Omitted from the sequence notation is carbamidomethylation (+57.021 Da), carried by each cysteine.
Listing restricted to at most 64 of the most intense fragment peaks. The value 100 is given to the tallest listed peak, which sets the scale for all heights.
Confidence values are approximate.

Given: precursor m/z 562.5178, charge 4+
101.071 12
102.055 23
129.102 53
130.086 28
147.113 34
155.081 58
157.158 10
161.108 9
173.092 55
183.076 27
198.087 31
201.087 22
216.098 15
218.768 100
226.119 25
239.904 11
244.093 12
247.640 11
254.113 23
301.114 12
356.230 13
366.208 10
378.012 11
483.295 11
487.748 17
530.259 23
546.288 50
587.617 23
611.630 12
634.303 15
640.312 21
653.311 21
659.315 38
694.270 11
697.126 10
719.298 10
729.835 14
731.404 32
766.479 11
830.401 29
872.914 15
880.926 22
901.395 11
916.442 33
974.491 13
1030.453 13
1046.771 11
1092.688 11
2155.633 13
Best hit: EAAGSATGDRDLENEGKGDQVK
Probability: 0.90
Formula: C89H147N29O39
Monoisotopic mass: 2246.0411 Da
Bond coverage: 11 of 21
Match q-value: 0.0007
Residues the ladder does not order: G8-E13, N14-E15, G16-K17, G18-V21
Fragment matches:
| m/z | ion |
|---|---|
| 147.113 | y1 |
| 546.288 | y5 |
| 731.404 | y7 |
| 366.208 | y7++ |
| 974.491 | y9 |
| 487.748 | y9++ |
| 830.401 | y15++ |
| 880.926 | y16++ |
| 587.617 | y16+++ |
| 916.442 | y17++ |
| 640.312 | y18+++ |
| 659.315 | y19+++ |
| 530.259 | y21++++ |
| 201.087 | b2 |
| 129.102 | y1-H2O |
| 130.086 | y1-NH3 |
| 356.230 | y3-H2O |
| 183.076 | b2-H2O |
| 254.113 | b3-H2O |
| 102.055 | a1 |
| 173.092 | a2 |
| 198.087 | int(AGS-H2O) |
| 216.098 | int(AGS) |
| 244.093 | int(EN) |
| 301.114 | int(NEG) |
| 101.071 | immonium Q |

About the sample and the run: The protease used was trypsin. How were the spectra acquired? On Q Exactive, using HCD.